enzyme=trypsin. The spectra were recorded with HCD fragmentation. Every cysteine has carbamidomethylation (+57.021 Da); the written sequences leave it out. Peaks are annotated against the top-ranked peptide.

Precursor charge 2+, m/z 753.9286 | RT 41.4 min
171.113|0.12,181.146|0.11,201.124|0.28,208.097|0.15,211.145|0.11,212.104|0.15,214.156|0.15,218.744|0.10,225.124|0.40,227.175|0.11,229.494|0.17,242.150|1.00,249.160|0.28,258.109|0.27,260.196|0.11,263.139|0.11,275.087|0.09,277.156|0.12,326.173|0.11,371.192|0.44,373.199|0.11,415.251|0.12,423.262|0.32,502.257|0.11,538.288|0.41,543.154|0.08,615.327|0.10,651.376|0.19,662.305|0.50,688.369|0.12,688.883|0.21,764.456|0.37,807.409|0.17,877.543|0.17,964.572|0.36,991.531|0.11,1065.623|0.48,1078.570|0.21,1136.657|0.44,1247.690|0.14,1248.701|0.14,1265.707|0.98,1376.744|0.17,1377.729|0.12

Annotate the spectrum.
- 201.124: internal SI
- 214.156: a2
- 225.124: b2-NH3
- 227.175: internal IL
- 242.150: b2
- 249.160: internal YL-CO
- 258.109: internal QE
- 260.196: y2
- 277.156: internal YL
- 371.192: b3
- 423.262: y3
- 538.288: y4
- 651.376: y5
- 688.369: y12-H2O²⁺
- 764.456: y6
- 877.543: y7
- 964.572: y8
- 1065.623: y9
- 1136.657: y10
- 1247.690: y11-H2O
- 1248.701: y11-H2O M+1
- 1265.707: y11
- 1376.744: y12-NH3

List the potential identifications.
LQEATSILLDYLK - 0.99